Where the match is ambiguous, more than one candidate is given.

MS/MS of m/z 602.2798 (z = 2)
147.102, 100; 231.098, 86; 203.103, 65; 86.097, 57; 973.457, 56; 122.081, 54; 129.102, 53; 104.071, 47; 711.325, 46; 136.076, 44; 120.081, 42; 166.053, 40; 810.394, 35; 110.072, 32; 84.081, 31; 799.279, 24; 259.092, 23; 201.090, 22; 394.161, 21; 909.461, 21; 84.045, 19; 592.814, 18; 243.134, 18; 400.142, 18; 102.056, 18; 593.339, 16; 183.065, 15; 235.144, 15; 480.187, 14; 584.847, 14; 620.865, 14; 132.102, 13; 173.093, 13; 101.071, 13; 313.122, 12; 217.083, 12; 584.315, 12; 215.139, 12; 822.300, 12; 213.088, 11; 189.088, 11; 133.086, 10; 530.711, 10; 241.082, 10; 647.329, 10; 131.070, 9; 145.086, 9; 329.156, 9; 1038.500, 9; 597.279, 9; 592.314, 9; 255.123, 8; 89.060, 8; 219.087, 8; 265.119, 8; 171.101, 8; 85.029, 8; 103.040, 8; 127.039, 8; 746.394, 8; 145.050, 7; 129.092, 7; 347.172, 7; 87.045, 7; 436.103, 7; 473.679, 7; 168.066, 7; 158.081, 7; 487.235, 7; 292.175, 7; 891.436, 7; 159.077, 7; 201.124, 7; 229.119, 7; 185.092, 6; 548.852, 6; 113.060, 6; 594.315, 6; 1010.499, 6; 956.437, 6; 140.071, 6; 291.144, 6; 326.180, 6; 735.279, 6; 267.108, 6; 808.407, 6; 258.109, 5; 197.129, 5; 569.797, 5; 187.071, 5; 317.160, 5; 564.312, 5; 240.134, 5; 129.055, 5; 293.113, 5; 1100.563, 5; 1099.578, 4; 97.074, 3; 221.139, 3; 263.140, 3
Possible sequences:
1. TEYVNRQFM(ox) (0.99)
PTMs: oxidation on M9; Calculated mass: 1202.5390 Da; Intensity explained: 36%; Backbone bonds with an ion: 6 of 8; Taxon: Homo sapiens
Peak identities: 166.053: y1; 313.122: y2; 597.279: y4; 711.325: y5; 810.394: y6; 973.457: y7; 487.235: y7++; 231.098: b2; 394.161: b3; 891.436: b7; 1038.500: b8; 647.329: y5-CH4SO; 746.394: y6-CH4SO; 909.461: y7-CH4SO; 956.437: y7-NH3; 213.088: b2-H2O; 203.103: a2; 84.045: E-H2O immonium; 101.071: Q immonium; 102.056: E immonium; 120.081: F immonium; 136.076: Y immonium

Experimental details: Sample origin: Homo sapiens. Was there a digestion step? No, the peptides were measured without protease treatment. Fragmentation was carried out by HCD, with Q Exactive as the instrument.